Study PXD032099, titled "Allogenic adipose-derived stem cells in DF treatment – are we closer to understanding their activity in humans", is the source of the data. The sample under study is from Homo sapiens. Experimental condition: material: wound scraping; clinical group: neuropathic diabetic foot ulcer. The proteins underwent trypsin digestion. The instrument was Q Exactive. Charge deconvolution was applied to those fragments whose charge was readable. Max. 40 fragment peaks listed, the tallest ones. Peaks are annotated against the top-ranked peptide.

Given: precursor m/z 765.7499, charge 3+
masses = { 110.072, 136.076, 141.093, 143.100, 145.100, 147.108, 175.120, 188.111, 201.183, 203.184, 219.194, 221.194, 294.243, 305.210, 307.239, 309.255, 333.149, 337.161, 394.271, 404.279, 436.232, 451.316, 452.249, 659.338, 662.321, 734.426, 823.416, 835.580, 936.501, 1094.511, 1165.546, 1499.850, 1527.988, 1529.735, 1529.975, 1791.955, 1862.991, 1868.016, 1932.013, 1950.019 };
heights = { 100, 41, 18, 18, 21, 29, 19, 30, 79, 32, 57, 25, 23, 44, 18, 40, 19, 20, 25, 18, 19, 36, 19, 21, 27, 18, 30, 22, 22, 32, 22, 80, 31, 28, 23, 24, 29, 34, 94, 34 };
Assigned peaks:
452.25: b1+ +[iTRAQ8plex]-M[Oxidation]
823.42: b4+ +LEE
936.50: b5+ +I
1499.85: b7+ +MK[iTRAQ8plex]
1791.96: b9+ +YE
1862.99: b10+ +A
1950.02: b11+ +S
1932.01: b11-H2O+
136.08: Imm-Y
Candidates:
1) [iTRAQ8plex]-M[Oxidation]LEEIMK[iTRAQ8plex]YEASILT - very strong
Mods: an iTRAQ 8-plex tag on the N-terminus, oxidation on M1 and an iTRAQ 8-plex tag on K7
Calculated monoisotopic mass: 2294.2363 Da
Precursor mass error: -3.7 ppm
Explained intensity: 28%
Cleavages seen: 7 of 13
Measured neutral mass: 2294.228 Da